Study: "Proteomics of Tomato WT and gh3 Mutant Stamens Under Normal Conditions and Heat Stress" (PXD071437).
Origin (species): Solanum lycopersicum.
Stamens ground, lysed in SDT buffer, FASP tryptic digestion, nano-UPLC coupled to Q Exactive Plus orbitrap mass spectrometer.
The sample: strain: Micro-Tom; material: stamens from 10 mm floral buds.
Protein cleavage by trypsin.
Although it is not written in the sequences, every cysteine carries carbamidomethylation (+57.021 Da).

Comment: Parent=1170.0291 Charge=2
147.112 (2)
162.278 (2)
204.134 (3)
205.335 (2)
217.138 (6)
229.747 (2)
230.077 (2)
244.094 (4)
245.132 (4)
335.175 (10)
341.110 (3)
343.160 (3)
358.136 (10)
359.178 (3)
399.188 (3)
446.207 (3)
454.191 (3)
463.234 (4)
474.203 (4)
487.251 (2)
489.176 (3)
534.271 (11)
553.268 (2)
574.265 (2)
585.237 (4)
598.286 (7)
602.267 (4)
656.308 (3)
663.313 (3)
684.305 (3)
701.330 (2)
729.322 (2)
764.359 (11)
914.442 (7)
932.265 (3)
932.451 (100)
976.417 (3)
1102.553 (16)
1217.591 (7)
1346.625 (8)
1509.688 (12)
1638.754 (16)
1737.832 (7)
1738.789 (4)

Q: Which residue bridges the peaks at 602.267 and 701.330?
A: Difference 99.063, in line with valine (V) (residue mass 99.068).

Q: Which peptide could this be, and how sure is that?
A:
#1 MLNDGAVEYEDGIPATEAQMGK [99%]

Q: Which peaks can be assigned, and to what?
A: y1 at 147.112; y2 at 204.134; y3 at 335.175; y4 at 463.234; y5 at 534.271; y6 at 663.313; y7 at 764.359; y9 at 932.451; y11 at 1102.553; y12 at 1217.591; y13 at 1346.625; y14 at 1509.688; y15 at 1638.754; b2 at 245.132; b3 at 359.178; b4 at 474.203; b6 at 602.267; b7 at 701.330; y4-NH3 at 446.207; y9-H2O at 914.442; b6-NH3 at 585.237; b7-NH3 at 684.305; b9-NH3 at 976.417; a2 at 217.138; a6 at 574.265; int ND at 230.077; int DGA at 244.094; int LND at 343.160; int NDGA at 358.136; int PATE at 399.188; int PATEAQ at 598.286